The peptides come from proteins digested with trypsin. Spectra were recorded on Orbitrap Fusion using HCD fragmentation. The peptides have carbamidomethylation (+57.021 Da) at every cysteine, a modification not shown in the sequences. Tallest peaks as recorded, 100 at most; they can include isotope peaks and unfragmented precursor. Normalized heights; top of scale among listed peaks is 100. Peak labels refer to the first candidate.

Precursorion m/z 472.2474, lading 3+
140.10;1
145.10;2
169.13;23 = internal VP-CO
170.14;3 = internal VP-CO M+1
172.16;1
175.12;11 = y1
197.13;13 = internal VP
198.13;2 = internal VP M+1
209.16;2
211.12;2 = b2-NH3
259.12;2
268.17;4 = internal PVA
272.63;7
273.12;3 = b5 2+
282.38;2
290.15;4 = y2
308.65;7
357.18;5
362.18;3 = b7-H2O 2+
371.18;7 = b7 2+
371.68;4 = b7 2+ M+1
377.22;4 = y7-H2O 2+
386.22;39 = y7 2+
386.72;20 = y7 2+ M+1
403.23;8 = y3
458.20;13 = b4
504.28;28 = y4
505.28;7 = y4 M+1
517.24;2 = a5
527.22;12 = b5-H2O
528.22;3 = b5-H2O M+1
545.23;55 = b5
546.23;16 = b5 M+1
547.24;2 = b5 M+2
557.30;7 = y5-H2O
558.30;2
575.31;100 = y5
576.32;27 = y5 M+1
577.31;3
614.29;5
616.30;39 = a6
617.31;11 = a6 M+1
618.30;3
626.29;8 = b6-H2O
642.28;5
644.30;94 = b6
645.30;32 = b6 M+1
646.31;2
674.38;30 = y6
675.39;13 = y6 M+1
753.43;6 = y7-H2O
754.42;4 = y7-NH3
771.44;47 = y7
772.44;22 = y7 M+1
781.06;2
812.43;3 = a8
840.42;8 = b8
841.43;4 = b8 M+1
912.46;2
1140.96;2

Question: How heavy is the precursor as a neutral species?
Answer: The m/z less the proton mass (1.00728), all multiplied by 3, is 1413.720 Da.

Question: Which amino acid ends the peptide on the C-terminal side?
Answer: Arginine (R)

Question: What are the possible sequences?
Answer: ARDN[Deamidated]SVPVATIDR
Probability correct: 98%

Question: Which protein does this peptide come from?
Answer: Probable transcriptional regulatory protein FEAC_02710 (FEAC_02710, A0A0D8FY58), residues 56 to 68.

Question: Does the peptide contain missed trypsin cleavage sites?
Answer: After R2; 1 in total.

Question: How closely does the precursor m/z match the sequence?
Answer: The calculated value is m/z 472.2477, and the resulting error is -0.6 ppm.